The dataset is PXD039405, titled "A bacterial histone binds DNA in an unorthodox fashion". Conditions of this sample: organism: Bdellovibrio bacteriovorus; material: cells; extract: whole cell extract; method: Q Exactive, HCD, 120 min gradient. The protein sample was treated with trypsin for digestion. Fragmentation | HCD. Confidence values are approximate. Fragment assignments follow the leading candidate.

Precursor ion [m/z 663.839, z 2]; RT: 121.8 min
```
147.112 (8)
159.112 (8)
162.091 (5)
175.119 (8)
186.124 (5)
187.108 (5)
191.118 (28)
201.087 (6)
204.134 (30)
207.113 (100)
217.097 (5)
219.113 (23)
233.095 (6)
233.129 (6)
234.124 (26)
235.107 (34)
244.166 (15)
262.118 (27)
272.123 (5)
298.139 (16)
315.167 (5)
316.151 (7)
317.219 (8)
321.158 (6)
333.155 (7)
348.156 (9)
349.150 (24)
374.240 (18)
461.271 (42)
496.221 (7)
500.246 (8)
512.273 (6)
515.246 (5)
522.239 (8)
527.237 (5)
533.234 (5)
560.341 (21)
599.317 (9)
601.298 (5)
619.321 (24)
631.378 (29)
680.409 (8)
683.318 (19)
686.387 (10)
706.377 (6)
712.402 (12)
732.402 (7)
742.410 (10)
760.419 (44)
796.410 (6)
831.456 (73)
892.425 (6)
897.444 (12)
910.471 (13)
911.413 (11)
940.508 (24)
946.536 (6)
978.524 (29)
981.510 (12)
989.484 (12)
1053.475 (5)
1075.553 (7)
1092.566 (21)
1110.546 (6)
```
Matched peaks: 207.11 (a(2)), 831.46 (y(9)), 760.42 (y(8)), 461.27 (y(5)), 235.11 (b(2)), 204.13 (y(2)), 631.38 (y(7)), 978.52 (y(10)), 191.12 (internal FA-CO), 262.12 (internal FN), 234.12 (internal FN-CO), 349.15 (b(3)), 219.11 (internal FA), 1092.57 (y(11)), 560.34 (y(6)), 374.24 (y(4)), 742.41 (y(8)-H2O), 348.16 (internal FAE), 317.22 (y(3)), 147.11 (y(1)), 333.16 (internal NFA), 496.22 (b(4)), 321.16 (a(3)), 201.09 (internal AE), 187.11 (y(2)-NH3), 217.10 (b(2)-H2O), 186.12 (y(2)-H2O), 272.12 (internal AEA), 315.17 (internal AVSG)
First choice: SFNFAEAVSGIGK (confidence 99%)
Monoisotopic mass: 1325.6616 Da | From protein: Lipoprotein (Bd1037, Q6MP30) | Position in protein: 114-126 | Measured neutral mass: 1325.663 Da